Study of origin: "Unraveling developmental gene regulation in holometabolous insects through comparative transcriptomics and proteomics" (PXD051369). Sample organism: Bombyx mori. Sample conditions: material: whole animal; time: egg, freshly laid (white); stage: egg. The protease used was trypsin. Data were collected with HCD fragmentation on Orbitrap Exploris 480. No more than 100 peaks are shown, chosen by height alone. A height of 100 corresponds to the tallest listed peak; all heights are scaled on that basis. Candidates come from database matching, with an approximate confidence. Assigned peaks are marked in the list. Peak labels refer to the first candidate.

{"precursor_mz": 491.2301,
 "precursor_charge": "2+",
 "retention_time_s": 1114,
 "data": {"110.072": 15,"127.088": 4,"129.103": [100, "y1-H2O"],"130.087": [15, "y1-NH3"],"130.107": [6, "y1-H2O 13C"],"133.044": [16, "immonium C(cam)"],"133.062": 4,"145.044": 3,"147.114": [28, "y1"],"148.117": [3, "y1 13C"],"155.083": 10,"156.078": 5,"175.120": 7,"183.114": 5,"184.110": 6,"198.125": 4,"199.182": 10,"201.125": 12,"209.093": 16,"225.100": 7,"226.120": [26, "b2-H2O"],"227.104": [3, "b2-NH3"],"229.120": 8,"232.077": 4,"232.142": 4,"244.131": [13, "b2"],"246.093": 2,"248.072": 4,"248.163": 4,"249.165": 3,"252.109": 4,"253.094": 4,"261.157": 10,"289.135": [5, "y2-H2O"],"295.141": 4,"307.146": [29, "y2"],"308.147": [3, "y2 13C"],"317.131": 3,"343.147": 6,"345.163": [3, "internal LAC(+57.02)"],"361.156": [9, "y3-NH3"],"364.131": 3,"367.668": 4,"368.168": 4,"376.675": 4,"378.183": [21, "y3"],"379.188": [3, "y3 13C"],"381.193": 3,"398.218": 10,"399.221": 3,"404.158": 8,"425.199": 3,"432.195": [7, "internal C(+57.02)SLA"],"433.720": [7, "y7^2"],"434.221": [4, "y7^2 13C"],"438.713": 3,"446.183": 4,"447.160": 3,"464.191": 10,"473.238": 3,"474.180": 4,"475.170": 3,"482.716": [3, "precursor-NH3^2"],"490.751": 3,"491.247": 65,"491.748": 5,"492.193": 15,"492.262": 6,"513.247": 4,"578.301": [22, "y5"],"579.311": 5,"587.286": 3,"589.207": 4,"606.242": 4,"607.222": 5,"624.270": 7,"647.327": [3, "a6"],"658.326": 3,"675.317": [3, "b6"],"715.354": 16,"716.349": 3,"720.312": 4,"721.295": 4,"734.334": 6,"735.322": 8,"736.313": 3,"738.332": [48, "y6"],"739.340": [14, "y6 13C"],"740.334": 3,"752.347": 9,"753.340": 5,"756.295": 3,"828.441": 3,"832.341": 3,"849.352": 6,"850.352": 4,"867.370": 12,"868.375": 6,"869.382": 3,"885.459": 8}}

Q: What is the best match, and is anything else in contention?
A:
1. DKC(+57.02)SLAC(+57.02)K (confidence 99%)

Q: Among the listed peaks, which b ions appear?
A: b2 and b6.

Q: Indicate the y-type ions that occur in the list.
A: y1, y2, y3, y5, y6 and y7.

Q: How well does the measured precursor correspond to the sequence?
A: We calculate m/z 491.2282, so the error is +3.8 ppm.